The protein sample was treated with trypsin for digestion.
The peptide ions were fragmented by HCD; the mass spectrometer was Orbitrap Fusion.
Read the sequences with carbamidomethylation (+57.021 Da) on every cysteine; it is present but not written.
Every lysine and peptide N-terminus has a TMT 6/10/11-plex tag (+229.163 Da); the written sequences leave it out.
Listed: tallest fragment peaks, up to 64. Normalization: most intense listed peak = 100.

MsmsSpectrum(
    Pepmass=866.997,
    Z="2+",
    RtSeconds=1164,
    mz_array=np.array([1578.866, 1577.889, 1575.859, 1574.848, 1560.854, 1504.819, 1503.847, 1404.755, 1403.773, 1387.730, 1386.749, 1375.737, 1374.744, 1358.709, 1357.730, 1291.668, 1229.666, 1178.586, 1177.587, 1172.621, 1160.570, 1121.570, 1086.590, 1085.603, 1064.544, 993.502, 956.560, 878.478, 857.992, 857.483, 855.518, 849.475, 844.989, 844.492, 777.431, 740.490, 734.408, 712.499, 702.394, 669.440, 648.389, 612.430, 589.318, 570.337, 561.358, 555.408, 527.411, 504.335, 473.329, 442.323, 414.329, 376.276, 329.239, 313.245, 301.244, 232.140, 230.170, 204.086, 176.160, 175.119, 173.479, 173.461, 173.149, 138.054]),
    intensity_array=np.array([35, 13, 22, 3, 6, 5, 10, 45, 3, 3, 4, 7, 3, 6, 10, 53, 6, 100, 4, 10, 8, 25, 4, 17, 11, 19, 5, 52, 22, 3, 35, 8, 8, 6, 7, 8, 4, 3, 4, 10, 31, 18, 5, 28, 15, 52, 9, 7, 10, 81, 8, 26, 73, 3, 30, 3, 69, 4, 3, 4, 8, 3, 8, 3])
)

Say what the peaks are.
376.276 y1 +K | 504.335 y2 +Q | 561.358 y3 +G | 648.389 y4 +S | 777.431 y5 +E | 878.478 y6 +T | 993.502 y7 +D | 1064.544 y8 +A | 1121.570 y9 +G | 1178.586 y10 +G | 1291.668 y11 +I | 1404.755 y12 +L | 329.239 b1 +V | 442.323 b2 +L | 555.408 b3 +I | 612.430 b4 +G | 740.490 b6 +GA | 855.518 b7 +D | 956.560 b8 +T | 1085.603 b9 +E | 1229.666 b11 +SG | 1357.730 b12 +Q | 1160.570 y10-H2O | 1386.749 y12-H2O | 1387.730 y12-NH3 | 301.244 a1 | 414.329 a2 | 527.411 a3 | 857.992 precursor-H2O²⁺ | 230.170 cleaved tag

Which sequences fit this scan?
  VLIGGADTESGQK - very high